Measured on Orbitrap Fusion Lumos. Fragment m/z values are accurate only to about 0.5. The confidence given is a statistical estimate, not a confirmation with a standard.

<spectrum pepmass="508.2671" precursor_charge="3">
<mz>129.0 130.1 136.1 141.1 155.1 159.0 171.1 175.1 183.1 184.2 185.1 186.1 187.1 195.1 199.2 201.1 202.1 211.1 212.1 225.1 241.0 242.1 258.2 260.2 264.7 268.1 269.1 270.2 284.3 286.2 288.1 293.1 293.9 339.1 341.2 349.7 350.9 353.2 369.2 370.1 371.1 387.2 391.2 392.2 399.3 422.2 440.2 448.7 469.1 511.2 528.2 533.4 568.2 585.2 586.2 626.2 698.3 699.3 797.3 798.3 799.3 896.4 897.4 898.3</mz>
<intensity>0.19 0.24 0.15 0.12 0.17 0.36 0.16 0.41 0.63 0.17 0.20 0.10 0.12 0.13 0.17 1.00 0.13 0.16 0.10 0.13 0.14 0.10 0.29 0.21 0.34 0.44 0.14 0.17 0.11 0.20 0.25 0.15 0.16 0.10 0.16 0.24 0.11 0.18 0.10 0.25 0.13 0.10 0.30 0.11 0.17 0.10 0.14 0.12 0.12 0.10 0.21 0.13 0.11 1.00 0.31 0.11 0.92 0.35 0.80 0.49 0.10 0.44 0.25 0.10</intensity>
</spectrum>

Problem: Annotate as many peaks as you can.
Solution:
175.1	y(1) +R
288.1	y(2) +L
370.1	b(3) +S[+79.9663]CV
626.2	b(6) +QAG
533.4	b(11)^2+
270.2	y(2)-H2O
528.2	b(6)-H3PO4
585.2	b(7)-H3PO4
293.1	b(7)-H3PO4^2+
698.3	b(8)-H3PO4
349.7	b(8)-H3PO4^2+
797.3	b(9)-H3PO4
896.4	b(10)-H3PO4
586.2	b(7)-H3PO4 isotope
699.3	b(8)-H3PO4 isotope
798.3	b(9)-H3PO4 isotope
897.4	b(10)-H3PO4 isotope

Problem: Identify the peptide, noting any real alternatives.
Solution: S[+79.9663]CVQAGGLVVAK[+42.0106]LR (0.99)

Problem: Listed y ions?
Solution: y1 and y2.

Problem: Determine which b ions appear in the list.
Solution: b3, b6 and b11.

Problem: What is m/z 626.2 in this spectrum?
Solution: The annotation at m/z 626.2 is b(6), which stands for the first 6 residues (SCVQAG), charge 1+.